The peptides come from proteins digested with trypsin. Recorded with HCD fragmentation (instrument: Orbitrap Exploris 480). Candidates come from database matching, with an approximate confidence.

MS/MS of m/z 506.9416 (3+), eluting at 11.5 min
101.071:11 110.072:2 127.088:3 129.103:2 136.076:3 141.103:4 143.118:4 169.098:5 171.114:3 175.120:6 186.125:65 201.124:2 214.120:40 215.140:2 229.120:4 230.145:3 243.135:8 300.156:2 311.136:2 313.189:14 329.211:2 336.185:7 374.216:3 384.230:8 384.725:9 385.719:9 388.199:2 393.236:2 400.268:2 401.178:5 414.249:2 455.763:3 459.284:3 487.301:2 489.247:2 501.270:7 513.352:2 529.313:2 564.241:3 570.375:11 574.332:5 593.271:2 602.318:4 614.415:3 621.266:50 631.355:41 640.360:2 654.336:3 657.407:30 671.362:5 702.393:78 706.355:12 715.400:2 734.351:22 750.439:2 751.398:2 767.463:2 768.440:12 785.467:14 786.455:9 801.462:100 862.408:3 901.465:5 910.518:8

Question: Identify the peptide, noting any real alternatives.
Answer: RDEYGIQSGIRPK
Confidence: 0.99
Also possible: nothing close

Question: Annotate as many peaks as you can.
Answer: y3 +RPK (400.268), y4 +I (513.352), y5 +G (570.375), y6 +S (657.407), y6++ (329.211), y7 +Q (785.467), y7++ (393.236), b3 +RDE (401.178), b4 +Y (564.241), b5 +G (621.266), b5++ (311.136), b6 +I (734.351), b7 +Q (862.408), y1-H2O (129.103), y7-H2O (767.463), y7-NH3 (768.440), y7-H2O++ (384.230), y7-NH3++ (384.725), a5 (593.271), a6 (706.355), prec-NH3+++ (501.270), SGIR internal (414.249), immonium Q (101.071), immonium Y (136.076)
Probably co-isolated: NVVAGSLAQR, 2+, precursor 507.79. Ions: y1 (175.120), b2 (214.120), b3 (313.189), y3 (374.216), y4 (487.301), y5 (574.332), y6 (631.355), y7 (702.393), y8 (801.462)